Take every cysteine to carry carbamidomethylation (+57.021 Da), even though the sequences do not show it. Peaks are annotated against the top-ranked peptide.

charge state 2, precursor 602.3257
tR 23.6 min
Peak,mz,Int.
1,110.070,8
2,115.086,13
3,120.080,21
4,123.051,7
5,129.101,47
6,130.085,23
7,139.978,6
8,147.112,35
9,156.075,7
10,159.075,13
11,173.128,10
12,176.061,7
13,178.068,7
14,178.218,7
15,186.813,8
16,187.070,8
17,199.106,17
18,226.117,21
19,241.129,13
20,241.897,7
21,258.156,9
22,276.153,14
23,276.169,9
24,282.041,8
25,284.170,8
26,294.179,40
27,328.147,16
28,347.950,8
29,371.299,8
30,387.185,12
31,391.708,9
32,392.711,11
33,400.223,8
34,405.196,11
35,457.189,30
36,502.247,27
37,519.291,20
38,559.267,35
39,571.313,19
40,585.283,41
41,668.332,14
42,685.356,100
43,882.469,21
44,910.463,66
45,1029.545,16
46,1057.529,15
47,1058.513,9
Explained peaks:
120.080: imm(F)
129.101: y_1-H2O
130.085: y_1-NH3
147.112: y_1
226.117: PQ internal
241.129: b_2-NH3
258.156: b_2
276.169: y_2-H2O
294.179: y_2
391.708: b_7++
519.291: y_4
571.313: b_5
668.332: b_6-NH3
685.356: b_6
882.469: a_8
910.463: b_8
1029.545: a_9
1057.529: b_9
Call: TRIAENPQFK
Assignment confidence: almost certain
Competing matches: n/a
Mods: none; Precursor error: -3.3 ppm; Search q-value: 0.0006; Observed mass: 1202.637 Da; Stretches of unproven order: T1-R2, I3-E5

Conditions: Source species: Flavobacterium johnsoniae UW101. Sample details: strain: UW101; extract: SDS-PAGE gel bands, trypsin digest. Peptides were produced with trypsin as the protease. Instrument used: Orbitrap Fusion Lumos.